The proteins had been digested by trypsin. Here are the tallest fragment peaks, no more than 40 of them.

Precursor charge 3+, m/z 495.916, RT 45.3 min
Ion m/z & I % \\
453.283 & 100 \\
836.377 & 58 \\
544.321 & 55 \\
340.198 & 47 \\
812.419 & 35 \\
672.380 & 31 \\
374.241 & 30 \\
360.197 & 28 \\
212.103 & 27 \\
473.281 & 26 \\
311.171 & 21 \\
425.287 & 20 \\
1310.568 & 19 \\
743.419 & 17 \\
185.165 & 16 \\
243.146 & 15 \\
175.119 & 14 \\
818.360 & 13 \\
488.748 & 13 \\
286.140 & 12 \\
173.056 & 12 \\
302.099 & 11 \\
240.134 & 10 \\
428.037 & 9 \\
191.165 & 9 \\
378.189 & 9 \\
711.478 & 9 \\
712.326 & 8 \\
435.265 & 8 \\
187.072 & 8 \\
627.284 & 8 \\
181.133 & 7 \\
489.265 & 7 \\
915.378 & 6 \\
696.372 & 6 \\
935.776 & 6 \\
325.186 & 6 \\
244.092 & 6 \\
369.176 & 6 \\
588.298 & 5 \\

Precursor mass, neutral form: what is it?
The calculation (m/z − 1.00728) × 3 returns 1484.726 Da.

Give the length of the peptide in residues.
14 residues long.

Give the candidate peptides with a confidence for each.
1. GDELAEQAQALANR - 0.99

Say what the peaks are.
175.12 [y(1)], 360.20 [y(3)], 473.28 [y(4)], 544.32 [y(5)], 672.38 [y(6)], 743.42 [y(7)], 173.06 [b(2)], 302.10 [b(3)]